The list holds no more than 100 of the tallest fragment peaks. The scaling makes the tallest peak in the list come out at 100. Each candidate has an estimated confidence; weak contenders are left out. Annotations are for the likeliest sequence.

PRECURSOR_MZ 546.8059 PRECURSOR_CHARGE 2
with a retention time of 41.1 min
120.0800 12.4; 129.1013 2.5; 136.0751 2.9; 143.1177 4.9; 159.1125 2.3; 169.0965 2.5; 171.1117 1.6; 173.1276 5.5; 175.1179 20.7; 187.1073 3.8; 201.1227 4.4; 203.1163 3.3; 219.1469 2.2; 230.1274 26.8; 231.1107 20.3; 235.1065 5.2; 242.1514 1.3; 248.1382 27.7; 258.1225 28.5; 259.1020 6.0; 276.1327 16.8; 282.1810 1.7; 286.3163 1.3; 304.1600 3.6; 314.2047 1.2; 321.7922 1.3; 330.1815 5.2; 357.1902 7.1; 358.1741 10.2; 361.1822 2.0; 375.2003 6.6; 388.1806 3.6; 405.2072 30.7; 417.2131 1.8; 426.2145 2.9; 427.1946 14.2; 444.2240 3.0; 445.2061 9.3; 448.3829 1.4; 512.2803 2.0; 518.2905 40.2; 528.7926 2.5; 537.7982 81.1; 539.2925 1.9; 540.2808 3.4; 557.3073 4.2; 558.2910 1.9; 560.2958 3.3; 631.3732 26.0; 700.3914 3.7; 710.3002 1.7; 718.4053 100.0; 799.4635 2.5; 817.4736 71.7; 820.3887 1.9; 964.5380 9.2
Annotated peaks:
- y6, 718.4053
- precursor-H2O²⁺, 537.7982
- y7, 817.4736
- y4, 518.2905
- y3, 405.2072
- b2-H2O, 258.1225
- a2, 248.1382
- y5, 631.3732
- y1, 175.1179
- b2, 276.1327
- immonium F, 120.0800
- b3-NH3, 358.1741
- b4-NH3, 445.2061
- y8, 964.5380
- b3-H2O, 357.1902
- b3, 375.2003
- int. SL-CO, 173.1276
- int. SL, 201.1227
- b5-H2O, 557.3073
- int. VS, 187.1073
- y6-H2O, 700.3914
- y3-NH3, 388.1806
- y2, 304.1600
- b4-H2O, 444.2240
- int. VS-H2O, 169.0965
- y7-H2O, 799.4635
- int. VS-CO, 159.1125
- b5-NH3, 558.2910
- int. SLI, 314.2047
Best hit: QFVSLITER
Confidence: 99%
Chemical formula: C49H81N13O15
Theoretical neutral mass: 1091.5975 Da
Mass error: -0.2 ppm
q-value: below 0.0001
Precursor neutral mass: 1091.597 Da
Residues the ladder does not order: none

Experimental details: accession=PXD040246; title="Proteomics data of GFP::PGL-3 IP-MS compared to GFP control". The sample material stems from Caenorhabditis elegans. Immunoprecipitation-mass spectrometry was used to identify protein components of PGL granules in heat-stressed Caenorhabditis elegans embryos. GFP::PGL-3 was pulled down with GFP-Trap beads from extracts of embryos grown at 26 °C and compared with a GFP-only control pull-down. The sample: material: embryos; treatment: heat stress (26 °C); extract: GFP-Trap immunoprecipitation. The protease used was trypsin. The instrument in this experiment was Orbitrap Exploris 480; ions were fragmented by HCD.